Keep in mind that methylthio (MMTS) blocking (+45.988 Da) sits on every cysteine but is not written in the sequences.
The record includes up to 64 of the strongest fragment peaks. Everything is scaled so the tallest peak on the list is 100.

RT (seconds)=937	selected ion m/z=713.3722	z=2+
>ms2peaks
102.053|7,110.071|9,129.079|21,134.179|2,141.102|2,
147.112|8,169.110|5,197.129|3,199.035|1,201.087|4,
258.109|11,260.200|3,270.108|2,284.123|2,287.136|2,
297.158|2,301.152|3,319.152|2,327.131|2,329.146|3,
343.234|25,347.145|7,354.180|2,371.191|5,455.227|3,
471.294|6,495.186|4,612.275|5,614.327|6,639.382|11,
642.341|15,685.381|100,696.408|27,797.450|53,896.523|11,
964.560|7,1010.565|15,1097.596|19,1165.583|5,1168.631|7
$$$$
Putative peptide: GAEASNVTGPAGAPVK (99%)
PTMs: none; Molecular formula: C60H100N18O22; Share of listed intensity explained: 49%; Bonds covered: 10 of 15; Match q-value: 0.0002
Peak annotations: y1 at 147.112, y3 at 343.234, y5 at 471.294, y7 at 639.382, y8 at 696.408, y9 at 797.450, y10 at 896.523, y11 at 1010.565, y12 at 1097.596, y13 at 1168.631, b3 at 258.109, b4 at 329.146, a4 at 301.152, int PV at 197.129, int AE at 201.087, int PAGA at 297.158

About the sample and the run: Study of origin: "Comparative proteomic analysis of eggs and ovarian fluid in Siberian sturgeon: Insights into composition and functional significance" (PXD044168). The sample derives from Acipenser baerii. The protease used was trypsin. The peptides were measured on Orbitrap Exploris 480.